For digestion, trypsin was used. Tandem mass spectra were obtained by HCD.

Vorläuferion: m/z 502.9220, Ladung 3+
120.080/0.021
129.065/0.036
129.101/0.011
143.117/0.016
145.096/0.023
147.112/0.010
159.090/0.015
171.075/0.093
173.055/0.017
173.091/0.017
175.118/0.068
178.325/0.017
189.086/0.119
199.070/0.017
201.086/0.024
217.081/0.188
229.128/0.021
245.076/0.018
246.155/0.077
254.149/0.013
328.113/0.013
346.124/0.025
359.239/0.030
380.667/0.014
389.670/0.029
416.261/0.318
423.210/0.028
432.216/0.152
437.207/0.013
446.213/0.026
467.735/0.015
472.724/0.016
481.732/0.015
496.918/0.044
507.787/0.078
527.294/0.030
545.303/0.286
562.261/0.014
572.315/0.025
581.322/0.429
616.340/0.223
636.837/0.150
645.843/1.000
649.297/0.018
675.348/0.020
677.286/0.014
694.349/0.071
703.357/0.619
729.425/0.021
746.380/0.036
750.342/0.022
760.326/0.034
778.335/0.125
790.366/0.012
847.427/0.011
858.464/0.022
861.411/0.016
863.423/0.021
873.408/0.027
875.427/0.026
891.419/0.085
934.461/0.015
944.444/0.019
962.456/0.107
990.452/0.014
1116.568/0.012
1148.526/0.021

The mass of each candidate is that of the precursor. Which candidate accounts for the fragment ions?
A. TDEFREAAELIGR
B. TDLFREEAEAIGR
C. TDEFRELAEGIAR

Option C.

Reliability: confident
Peak labels:
120.080  immonium F
173.091  int. AE-CO
175.118  y(1)
189.086  a(2)
199.070  b(2)-H2O
201.086  int. AE
217.081  b(2)
229.128  y(2)-NH3
245.076  int. DE
246.155  y(2)
328.113  b(3)-H2O
346.124  b(3)
359.239  y(3)
380.667  b(6)-H2O²⁺
389.670  b(6)²⁺
416.261  y(4)
437.207  b(7)-H2O²⁺
446.213  b(7)²⁺
472.724  b(8)-H2O²⁺
481.732  b(8)²⁺
496.918  parent-H2O³⁺
507.787  y(9)²⁺
527.294  y(5)-H2O
545.303  y(5)
562.261  int. EFRE
572.315  y(10)-H2O²⁺
581.322  y(10)²⁺
616.340  y(6)
636.837  y(11)-H2O²⁺
645.843  y(11)²⁺
649.297  b(5)
694.349  y(12)-H2O²⁺
703.357  y(12)²⁺
729.425  y(7)
750.342  a(6)
760.326  b(6)-H2O
778.335  b(6)
858.464  y(8)
863.423  a(7)
873.408  b(7)-H2O
891.419  b(7)
934.461  a(8)
944.444  b(8)-H2O
962.456  b(8)
1148.526  b(10)